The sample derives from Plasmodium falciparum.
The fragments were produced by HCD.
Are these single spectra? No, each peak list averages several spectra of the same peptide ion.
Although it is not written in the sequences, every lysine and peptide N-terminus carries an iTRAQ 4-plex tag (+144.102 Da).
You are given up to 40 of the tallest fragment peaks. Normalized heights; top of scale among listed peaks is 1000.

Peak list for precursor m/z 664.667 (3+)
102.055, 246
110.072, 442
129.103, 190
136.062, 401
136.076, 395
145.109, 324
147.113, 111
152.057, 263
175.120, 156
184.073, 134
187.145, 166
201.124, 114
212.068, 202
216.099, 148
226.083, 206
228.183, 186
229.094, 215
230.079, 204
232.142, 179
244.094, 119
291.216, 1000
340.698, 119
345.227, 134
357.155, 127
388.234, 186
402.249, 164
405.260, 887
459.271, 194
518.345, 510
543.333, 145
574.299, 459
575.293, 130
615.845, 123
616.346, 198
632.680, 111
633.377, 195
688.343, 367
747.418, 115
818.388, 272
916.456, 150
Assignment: SINDNEVTNNNDINK
Assignment confidence: very strong
PTMs: only the fixed ones; Elemental formula: C75[13C]6H134N24[15N]2O32; Monoisotopic mass: 1990.9799 Da; Matched intensity: 63%; Residues the ladder does not order: E6-V7, T8-N10
Assignments: 291.216: y1 | 405.260: y2 | 518.345: y3 | 574.299: b4 | 688.343: b5 | 145.109: tag ion | 102.055: immonium E | 229.094: int NN | 226.083: int NE-H2O | 230.079: int ND | 616.346: y4-NH3 | 633.377: y4 | 459.271: b3 | 388.234: y2-NH3 | 232.142: b1 | 916.456: b7 | 216.099: int TN | 345.227: b2 | 575.293: b4 iso1 | 244.094: int NE | 747.418: y5 | 201.124: int VT